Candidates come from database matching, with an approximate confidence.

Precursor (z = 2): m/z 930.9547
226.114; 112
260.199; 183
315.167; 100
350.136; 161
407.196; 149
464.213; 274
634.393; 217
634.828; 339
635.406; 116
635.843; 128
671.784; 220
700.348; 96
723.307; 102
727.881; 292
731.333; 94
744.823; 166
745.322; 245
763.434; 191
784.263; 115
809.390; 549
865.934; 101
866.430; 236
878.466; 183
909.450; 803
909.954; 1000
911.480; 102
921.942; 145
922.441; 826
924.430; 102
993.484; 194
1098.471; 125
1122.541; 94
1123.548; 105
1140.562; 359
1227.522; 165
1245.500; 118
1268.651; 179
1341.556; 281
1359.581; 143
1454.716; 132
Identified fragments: y(2) +LK at 260.199; y(5) +NFI at 634.393; y(6) +E at 763.434; y(7) +D at 878.466; y(8) +D at 993.484; y(9) +F at 1140.562; y(10) +K at 1268.651; y(10)++ at 634.828; y(12) +GE at 1454.716; y(13)++ +Y at 809.390; y(14)++ +I at 865.934; b(3) +[+43.0058]-SIY at 407.196; b(4) +G at 464.213; b(9) at 1098.471; b(10) +E at 1227.522; b(11) +N at 1341.556; b(12)++ +F at 744.823; y(9)-H2O at 1122.541; b(2)-H2O at 226.114; parent-H2O++ at 921.942; parent-NH3++ at 922.441; int GEK at 315.167; int YGE at 350.136; b(12)++ isotope at 745.322; y(9)-H2O isotope at 1123.548
Peptide matches: {"[+43.0058]-SIYGEKFDDENFILK": "good"}
Modifications: carbamylation on the N-terminus
Elemental formula: C85H125N19O28
Theoretical neutral mass: 1859.8941 Da
Explained intensity: 60%
Backbone bonds with an ion: 13 of 14
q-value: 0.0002

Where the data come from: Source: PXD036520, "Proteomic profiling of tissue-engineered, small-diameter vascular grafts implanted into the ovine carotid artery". The sample derives from Ovis aries. The proteins were cleaved with trypsin. Mass spectrometer used: timsTOF Pro.